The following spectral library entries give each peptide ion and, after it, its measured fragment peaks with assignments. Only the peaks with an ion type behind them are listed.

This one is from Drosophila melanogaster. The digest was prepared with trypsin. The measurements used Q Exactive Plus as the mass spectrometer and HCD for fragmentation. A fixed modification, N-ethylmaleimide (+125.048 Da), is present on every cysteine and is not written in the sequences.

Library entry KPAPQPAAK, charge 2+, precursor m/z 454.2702
70.07 17 imm. P
84.08 100 imm. K-NH3
101.11 12 a1
129.10 64 y1-H2O
130.09 10 y1-NH3
141.10 4 internal PA-CO
147.11 25 y1
169.10 11 internal PA
200.14 4 y2-H2O
218.15 8 y2
226.12 5 internal PQ
226.16 8 b2
279.18 6 b3-H2O
306.18 8 y6++
386.24 18 y4
390.22 15 y8++
445.27 9 precursor-H2O++
445.76 22 precursor-NH3++
522.30 5 b5
611.35 26 y6
682.39 11 y7
690.39 5 b7
761.43 7 b8
779.44 44 y8
Assignment confidence: 0.99